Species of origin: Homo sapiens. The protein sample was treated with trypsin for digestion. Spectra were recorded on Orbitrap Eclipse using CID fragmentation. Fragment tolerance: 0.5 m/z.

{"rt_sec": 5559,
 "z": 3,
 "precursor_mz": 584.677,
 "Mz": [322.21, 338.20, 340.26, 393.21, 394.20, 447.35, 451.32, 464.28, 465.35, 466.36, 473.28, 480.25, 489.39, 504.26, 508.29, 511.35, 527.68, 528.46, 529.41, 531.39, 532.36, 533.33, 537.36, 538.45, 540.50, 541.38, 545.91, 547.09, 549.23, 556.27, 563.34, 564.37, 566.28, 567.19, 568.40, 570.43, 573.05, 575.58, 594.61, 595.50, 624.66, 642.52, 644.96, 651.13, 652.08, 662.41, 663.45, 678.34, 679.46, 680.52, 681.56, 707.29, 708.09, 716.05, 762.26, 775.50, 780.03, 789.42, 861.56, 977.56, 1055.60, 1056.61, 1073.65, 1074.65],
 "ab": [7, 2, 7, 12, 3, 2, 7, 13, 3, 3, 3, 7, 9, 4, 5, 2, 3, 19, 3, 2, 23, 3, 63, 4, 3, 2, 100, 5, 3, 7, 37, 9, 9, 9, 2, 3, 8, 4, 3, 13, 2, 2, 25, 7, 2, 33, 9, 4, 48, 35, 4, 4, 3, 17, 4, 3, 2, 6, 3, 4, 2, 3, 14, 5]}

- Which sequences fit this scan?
  1. [TMTpro]-NLFPSNLVVAAFR (confidence 0.99)

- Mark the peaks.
  545.91 b_7 2+
537.36 y_10 2+
679.46 b_3
563.34 y_5
662.41 y_6
644.96 b_9 2+
532.36 b_2
528.46 y_10-H2O 2+
716.05 b_11 2+
1073.65 y_10
595.50 b_8 2+
464.28 y_4
393.21 y_3
564.37 y_5 isotope
663.45 y_6 isotope
322.21 y_2
789.42 b_12 2+
1074.65 y_10 isotope
977.56 b_6
394.20 y_3 isotope
533.33 b_2 isotope
465.35 y_4 isotope
775.50 y_7

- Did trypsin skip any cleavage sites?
  The peptide contains none.

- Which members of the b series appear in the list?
  b2, b3, b6, b7, b8, b9, b11 and b12.

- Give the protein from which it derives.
  Neutral amino acid transporter A (SLC1A4, P43007), residues 177 to 189.